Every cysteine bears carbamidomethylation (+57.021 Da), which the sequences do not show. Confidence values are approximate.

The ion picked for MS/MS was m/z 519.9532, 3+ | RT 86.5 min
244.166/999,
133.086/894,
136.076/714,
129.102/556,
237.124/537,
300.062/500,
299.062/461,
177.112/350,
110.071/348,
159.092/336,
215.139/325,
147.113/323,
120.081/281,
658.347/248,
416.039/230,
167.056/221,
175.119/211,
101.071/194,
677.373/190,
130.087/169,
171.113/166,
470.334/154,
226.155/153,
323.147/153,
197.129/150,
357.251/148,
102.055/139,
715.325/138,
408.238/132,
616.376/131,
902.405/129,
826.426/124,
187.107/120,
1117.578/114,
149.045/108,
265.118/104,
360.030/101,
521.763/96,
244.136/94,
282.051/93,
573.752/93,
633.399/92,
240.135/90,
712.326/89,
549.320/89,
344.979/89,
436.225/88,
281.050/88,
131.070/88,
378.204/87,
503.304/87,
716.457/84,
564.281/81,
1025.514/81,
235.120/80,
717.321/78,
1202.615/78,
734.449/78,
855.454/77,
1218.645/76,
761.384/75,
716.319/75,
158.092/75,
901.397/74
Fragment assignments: y1 at 147.11 | y2 at 244.17 | y3 at 357.25 | y4 at 470.33 | y5 at 633.40 | y6 at 734.45 | b2 at 171.11 | b4 at 436.23 | b5 at 549.32 | b7 at 677.37 | y1-H2O at 129.10 | y1-NH3 at 130.09 | y2-H2O at 226.16 | y5-NH3 at 616.38 | a4 at 408.24 | int GQH at 323.15 | int TYL at 378.20 | Q immonium at 101.07 | H immonium at 110.07 | Y immonium at 136.08
Suggested sequence: LGQHIGAM[Oxidation]TYLLPK
Reliability: near certain
Modified residues: oxidation on M8
Theoretical neutral mass: 1556.8385 Da
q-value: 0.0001
Protein: ABC1 family protein MCP2 (MCP2, Q06567)

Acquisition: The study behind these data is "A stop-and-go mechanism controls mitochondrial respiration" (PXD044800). Origin (species): Saccharomyces cerevisiae. Conditions of this sample: material: mitochondria. Peptides were generated by digestion with trypsin. The data come from Orbitrap Exploris 480.